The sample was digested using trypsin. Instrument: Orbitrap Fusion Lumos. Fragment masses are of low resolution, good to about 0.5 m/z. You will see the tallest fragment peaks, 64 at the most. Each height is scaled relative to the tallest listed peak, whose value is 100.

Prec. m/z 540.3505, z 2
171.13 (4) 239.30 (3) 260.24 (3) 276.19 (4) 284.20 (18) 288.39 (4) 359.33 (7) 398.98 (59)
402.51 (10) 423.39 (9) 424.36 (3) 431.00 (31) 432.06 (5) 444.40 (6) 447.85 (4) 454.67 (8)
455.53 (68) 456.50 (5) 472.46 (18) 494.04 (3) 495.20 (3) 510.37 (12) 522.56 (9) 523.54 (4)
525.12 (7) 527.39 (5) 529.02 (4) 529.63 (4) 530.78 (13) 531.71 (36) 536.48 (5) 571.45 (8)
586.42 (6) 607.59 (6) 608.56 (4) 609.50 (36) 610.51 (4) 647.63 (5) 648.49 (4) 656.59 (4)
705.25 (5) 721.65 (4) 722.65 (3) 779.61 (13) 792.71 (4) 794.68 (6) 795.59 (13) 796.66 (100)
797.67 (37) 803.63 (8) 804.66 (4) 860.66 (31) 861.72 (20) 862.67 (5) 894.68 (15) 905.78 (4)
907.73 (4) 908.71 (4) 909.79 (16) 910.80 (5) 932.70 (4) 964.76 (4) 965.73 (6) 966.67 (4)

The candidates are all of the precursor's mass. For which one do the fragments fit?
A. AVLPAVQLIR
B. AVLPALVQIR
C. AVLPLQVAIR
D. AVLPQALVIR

Option C: AVLPLQVAIR.

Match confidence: 95%
Fragment annotation: 796.66 is y7, 455.53 is y8++, 398.98 is y7++, 797.67 is y7 iso1, 531.71 is prec-H2O++, 284.20 is b3, 909.79 is y8, 779.61 is y7-NH3, 359.33 is y3, 586.42 is y5, 910.80 is y8 iso1, 792.71 is b8, 288.39 is y2, 905.78 is b9, 721.65 is b7, 171.13 is b2